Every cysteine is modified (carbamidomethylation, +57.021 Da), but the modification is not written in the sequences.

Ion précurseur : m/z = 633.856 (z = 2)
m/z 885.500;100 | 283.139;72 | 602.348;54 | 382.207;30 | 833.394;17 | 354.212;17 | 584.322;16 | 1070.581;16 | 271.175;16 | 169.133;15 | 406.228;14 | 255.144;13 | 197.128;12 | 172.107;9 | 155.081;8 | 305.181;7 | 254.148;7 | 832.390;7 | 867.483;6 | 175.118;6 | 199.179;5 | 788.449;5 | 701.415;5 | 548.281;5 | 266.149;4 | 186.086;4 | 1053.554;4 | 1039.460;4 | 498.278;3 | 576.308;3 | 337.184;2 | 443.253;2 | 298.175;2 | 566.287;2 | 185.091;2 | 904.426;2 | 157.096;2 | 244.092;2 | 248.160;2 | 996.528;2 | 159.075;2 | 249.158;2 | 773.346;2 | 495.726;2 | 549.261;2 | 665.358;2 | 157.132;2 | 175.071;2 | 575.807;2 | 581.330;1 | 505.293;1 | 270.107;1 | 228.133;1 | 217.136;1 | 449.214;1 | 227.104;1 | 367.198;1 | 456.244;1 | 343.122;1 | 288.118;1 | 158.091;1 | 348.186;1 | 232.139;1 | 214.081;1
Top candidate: VPGQPSVPVTGTK, probability 0.99
Formula: C56H95N15O18
Calculated monoisotopic mass: 1265.6980 Da
Intensity explained: 79%
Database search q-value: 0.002
Precursor neutral mass: 1265.697 Da
Ions assigned: {"y9": 885.500, "PGQ internal": 283.139, "y6": 602.348, "b4": 382.207, "a4": 354.212, "y12^2": 584.322, "y11": 1070.581, "a2": 169.133, "y4": 406.228, "b2": 197.128, "PG internal": 155.081, "y3": 305.181, "b3": 254.148, "y9-H2O": 867.483, "y8": 788.449, "y7": 701.415, "b6-H2O": 548.281, "GQ internal": 186.086, "y11-NH3": 1053.554, "y10-H2O^2": 498.278, "y9^2": 443.253, "PVT internal": 298.175, "b6": 566.287, "PS internal": 185.091, "PS-CO internal": 157.096, "y2": 248.160, "y10-NH3": 996.528, "TG internal": 159.075, "b6-NH3": 549.261, "b7": 665.358, "y12-NH3^2": 575.807, "PSVPVT internal": 581.330, "y5": 505.293, "PVTGT internal": 456.244, "GQ-CO internal": 158.091}

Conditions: Protease: trypsin. Instrument of acquisition: Q Exactive.